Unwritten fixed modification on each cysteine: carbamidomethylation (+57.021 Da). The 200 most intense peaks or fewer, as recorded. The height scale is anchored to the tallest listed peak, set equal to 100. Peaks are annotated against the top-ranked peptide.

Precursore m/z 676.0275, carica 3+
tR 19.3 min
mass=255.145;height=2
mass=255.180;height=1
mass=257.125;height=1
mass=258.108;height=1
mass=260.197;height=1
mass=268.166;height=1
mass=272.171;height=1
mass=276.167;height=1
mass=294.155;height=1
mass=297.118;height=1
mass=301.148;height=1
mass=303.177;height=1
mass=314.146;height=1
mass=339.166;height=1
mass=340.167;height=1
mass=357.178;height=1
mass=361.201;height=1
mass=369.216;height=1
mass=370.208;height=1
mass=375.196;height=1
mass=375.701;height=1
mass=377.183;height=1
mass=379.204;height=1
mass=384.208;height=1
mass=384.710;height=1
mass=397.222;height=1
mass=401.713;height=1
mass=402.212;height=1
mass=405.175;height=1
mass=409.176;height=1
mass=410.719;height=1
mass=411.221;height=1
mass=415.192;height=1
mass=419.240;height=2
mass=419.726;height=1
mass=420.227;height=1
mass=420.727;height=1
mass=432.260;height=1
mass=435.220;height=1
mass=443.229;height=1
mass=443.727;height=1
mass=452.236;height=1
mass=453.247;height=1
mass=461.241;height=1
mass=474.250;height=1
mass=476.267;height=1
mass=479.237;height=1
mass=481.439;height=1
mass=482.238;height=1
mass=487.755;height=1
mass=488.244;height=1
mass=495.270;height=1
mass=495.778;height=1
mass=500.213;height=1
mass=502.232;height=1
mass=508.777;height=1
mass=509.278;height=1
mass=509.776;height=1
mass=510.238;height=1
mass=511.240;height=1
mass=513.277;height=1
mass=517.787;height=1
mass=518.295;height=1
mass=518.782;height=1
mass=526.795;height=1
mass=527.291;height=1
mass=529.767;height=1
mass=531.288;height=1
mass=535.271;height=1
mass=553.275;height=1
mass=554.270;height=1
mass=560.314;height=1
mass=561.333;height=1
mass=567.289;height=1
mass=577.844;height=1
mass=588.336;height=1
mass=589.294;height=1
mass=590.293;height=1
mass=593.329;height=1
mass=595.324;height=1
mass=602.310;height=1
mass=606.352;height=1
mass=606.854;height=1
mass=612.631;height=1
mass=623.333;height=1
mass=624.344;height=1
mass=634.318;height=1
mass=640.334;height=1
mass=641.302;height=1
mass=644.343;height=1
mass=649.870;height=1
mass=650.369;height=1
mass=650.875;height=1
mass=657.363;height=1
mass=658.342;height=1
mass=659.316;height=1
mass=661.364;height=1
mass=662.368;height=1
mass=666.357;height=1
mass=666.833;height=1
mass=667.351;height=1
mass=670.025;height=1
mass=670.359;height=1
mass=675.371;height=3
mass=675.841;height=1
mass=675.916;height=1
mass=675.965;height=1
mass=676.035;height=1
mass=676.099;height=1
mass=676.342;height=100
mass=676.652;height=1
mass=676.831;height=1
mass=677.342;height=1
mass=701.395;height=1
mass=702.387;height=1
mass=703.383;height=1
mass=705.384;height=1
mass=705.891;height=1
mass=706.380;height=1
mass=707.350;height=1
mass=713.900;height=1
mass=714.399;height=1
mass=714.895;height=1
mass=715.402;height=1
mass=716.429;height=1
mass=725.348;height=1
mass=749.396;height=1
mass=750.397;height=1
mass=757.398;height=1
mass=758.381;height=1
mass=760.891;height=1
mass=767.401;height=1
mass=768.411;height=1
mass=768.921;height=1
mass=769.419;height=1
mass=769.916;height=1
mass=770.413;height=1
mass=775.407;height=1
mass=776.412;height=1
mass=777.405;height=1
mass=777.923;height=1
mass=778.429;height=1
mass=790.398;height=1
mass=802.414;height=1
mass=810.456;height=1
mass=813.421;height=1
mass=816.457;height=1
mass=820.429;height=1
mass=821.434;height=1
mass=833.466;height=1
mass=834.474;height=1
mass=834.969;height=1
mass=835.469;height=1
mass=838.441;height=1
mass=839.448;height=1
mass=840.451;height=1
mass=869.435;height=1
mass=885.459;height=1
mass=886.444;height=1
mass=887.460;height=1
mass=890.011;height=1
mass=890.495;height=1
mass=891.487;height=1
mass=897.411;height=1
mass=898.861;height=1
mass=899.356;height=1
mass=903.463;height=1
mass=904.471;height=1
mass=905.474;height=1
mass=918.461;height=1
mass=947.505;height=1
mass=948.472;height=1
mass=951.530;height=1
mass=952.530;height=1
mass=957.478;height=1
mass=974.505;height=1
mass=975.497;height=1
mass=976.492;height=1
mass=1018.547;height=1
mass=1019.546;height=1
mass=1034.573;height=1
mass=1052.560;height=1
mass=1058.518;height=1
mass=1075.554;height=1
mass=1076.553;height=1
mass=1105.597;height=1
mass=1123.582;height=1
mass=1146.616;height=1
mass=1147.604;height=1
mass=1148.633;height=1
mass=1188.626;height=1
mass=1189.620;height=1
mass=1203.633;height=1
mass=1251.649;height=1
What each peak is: 276.167 is y2 +TR, 432.260 is y4 +GV, 560.314 is y5 +Q, 661.364 is y6 +T, 775.407 is y7 +N, 903.463 is y8 +Q, 452.236 is y8++, 974.505 is y9 +A, 487.755 is y9++, 1075.554 is y10 +T, 1188.626 is y11 +I, 294.155 is b3 +VHG, 482.238 is b5 +TS, 553.275 is b6 +A, 666.357 is b7 +L, 767.401 is b8 +T, 384.208 is b8++, 838.441 is b9 +A, 419.726 is b9++, 951.530 is b10 +I, 476.267 is b10++, 1052.560 is b11 +T, 526.795 is b11++, 1251.649 is b13 +AQ, 644.343 is y6-NH3, 757.398 is y7-H2O, 758.381 is y7-NH3, 379.204 is y7-H2O++, 885.459 is y8-H2O, 886.444 is y8-NH3, 443.229 is y8-H2O++, 957.478 is y9-NH3, 479.237 is y9-NH3++, 1058.518 is y10-NH3, 529.767 is y10-NH3++, 535.271 is b6-H2O, 749.396 is b8-H2O, 375.196 is b8-H2O++, 820.429 is b9-H2O, 410.719 is b9-H2O++, 1034.573 is b11-H2O, 517.787 is b11-H2O++, 1105.597 is b12-H2O, 670.025 is prec-H2O+++, 314.146 is internal-AQN, 415.192 is internal-TAQN, 375.701 is b8-H2O++ iso1, 384.710 is b8++ iso1, 411.221 is b9-H2O++ iso1, 420.227 is b9++ iso1, 420.727 is b9++ iso2, 443.727 is y8-H2O++ iso1, 662.368 is y6 iso1, 670.359 is prec-H2O+++ iso1, 750.397 is b8-H2O iso1, 768.411 is b8 iso1, 776.412 is y7 iso1, 821.434 is b9-H2O iso1, 839.448 is b9 iso1, 840.451 is b9 iso2, 904.471 is y8 iso1, 905.474 is y8 iso2, 952.530 is b10 iso1, 1076.553 is y10 iso1, 1189.620 is y11 iso1
Peptide matches:
1) VHGTSALTAITAQNTQGVTR: very strong, 99%
PTMs: none
Formula: C84H144N28O30
Calculated mass: 2025.0603 Da
Protein match: hydroxymethylpyrimidine kinase (thiD, Q1DA15)
Protein positions: 39-58
Residues the ladder does not order: V1-G3, T4-S5, G17-V18, T19-R20

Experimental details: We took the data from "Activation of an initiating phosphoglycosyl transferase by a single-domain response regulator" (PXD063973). The sample derives from Myxococcus xanthus DK 1622. Sample details: strain: DK1622 background; material: cells. The protease here was trypsin. Instrument = Orbitrap Exploris 480; fragmentation = HCD.